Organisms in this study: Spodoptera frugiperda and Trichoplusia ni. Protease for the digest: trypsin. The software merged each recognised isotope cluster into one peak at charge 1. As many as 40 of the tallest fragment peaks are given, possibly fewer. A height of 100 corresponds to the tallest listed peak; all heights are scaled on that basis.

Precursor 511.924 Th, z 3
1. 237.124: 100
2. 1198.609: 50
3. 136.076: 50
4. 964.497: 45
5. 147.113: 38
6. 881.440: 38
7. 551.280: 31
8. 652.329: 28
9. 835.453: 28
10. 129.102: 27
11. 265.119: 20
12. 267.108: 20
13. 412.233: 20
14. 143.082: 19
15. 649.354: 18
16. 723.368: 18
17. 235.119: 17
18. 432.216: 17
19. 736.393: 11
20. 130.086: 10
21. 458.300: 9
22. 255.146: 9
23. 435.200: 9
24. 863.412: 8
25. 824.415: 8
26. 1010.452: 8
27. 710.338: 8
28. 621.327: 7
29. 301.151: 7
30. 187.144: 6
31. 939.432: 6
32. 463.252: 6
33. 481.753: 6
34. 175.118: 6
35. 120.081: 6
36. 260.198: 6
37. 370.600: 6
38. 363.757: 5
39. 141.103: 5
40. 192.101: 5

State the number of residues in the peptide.
13 residues.

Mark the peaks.
y1+ at 147.113; y2+ at 260.198; y5+ at 649.354; y6+ at 736.393; y7+ at 835.453; y8+ at 964.497; y9++ at 551.280; y10+ at 1198.609; b2+ at 265.119; y1-H2O+ at 129.102; y1-NH3+ at 130.086; a2+ at 237.124; internal-PH at 235.119; internal-HE at 267.108; internal-APHE at 435.200; Y immonium at 136.076

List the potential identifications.
TYAPHEVSPEYLK
Estimated probability: 99%

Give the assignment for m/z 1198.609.
At m/z 1198.609: y10+, corresponding to the last 10 residues (PHEVSPEYLK), charge 1+.

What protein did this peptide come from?
Uncharacterized protein LOC118274256 isoform X1 (LOC118274256, A0A9R0EBU4, Spodoptera frugiperda), residues 3149 to 3161; it is shared, with other genes numbering 2.